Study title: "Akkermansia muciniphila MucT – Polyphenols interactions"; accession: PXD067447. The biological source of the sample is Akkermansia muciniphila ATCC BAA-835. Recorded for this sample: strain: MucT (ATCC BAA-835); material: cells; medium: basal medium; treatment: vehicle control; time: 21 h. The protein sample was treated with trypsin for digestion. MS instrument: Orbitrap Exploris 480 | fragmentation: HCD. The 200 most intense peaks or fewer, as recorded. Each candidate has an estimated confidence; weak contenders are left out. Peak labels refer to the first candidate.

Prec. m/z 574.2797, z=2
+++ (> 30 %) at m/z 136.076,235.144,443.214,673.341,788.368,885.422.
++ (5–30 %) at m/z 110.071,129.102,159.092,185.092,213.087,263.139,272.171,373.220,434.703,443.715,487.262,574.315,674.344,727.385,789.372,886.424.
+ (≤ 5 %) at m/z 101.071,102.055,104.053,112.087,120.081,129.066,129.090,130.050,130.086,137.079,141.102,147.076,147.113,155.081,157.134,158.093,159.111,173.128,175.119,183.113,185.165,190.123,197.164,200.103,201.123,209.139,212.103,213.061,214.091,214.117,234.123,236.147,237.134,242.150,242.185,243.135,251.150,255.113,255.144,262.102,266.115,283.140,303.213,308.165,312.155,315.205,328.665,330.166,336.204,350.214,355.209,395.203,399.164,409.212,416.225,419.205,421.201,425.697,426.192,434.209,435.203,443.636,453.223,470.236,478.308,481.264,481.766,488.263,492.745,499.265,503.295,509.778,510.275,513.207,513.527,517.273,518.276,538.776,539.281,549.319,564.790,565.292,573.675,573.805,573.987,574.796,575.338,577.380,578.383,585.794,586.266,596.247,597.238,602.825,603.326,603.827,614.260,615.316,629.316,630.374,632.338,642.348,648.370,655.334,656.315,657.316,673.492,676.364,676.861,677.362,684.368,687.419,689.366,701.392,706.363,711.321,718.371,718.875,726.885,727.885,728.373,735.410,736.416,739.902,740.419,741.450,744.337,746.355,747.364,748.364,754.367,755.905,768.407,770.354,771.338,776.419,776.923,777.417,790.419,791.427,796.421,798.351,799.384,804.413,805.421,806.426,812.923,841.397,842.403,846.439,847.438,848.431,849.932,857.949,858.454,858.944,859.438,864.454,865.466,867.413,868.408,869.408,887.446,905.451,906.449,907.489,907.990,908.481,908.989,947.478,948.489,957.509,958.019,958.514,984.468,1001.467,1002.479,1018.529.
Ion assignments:
175.119  y1+
272.171  y2+
373.220  y3+
487.262  y4+
673.341  y5+
788.368  y6+
885.422  y7+
443.214  y7++
492.745  y8++
263.139  b2+
158.093  y1-NH3+
255.144  y2-NH3+
355.209  y3-H2O+
470.236  y4-NH3+
655.334  y5-H2O+
656.315  y5-NH3+
328.665  y5-NH3++
770.354  y6-H2O+
771.338  y6-NH3+
867.413  y7-H2O+
434.209  y7-H2O++
434.703  y7-NH3++
235.144  a2+
185.092  internal PD-CO
213.087  internal PD
312.155  internal VPD
399.164  internal PDW
513.207  internal PDWN
614.260  internal PDWNT
112.087  Imm-R-NH3
136.076  Imm-Y
159.092  Imm-W
137.079  Imm-Y isotope
214.091  internal PD isotope
236.147  a2+ isotope
435.203  y7-NH3++ isotope
443.715  y7++ isotope
488.263  y4+ isotope
657.316  y5-NH3+ isotope
674.344  y5+ isotope
789.372  y6+ isotope
886.424  y7+ isotope
Candidates:
  YVPDWNTPR: high
Molecular formula: C53H74N14O15
Monoisotopic mass: 1146.5458 Da
Precursor error: -0.8 ppm
Intensity explained: 70%
Bonds covered: 8 of 8
Protein match: Ribosomal protein uS12 methylthiotransferase RimO (rimO, B2ULZ9)
Protein's organism: Akkermansia muciniphila
Precursor neutral mass: 1146.545 Da
Probably co-isolated: MKEGQTAIYALTGPSR/3 at m/z 574.97, with y4+ 416.225, y5+ 517.273, y7+ 701.392, b7+ 746.355, b8+ 859.438, y8+ 864.454